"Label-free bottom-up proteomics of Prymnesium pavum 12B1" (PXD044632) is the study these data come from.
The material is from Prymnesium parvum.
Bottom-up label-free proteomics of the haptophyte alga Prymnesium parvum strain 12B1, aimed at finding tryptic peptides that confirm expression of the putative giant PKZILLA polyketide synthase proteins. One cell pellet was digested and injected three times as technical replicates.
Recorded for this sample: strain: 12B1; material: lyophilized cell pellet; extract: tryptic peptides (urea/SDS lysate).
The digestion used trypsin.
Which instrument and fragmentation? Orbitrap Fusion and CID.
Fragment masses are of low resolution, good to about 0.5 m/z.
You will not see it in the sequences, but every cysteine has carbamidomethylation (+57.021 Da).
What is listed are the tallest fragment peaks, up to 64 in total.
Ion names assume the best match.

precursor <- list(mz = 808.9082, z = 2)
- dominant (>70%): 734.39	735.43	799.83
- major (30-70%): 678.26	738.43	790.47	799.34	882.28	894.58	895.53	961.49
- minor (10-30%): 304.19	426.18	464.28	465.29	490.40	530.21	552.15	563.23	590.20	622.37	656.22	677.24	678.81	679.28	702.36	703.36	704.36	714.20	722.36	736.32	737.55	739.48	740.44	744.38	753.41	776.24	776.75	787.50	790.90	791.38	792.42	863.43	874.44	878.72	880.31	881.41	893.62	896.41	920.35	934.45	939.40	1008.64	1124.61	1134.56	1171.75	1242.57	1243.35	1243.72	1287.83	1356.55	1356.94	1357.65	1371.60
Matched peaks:
530.21,y5
787.50,y8 +GSI
874.44,y9 +S
961.49,y10 +S
1124.61,y11 +Y
1287.83,y12 +Y
656.22,b5
1371.60,b13
799.83,parent-H2O++
Top candidate: ISEYYSSGSIANVVK - 90%
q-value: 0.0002 | Source protein: AAA+ ATPase domain-containing protein (AB1Y20_007240, A0AB34IX31) | Organism: Prymnesium parvum | Precursor neutral mass: 1615.802 Da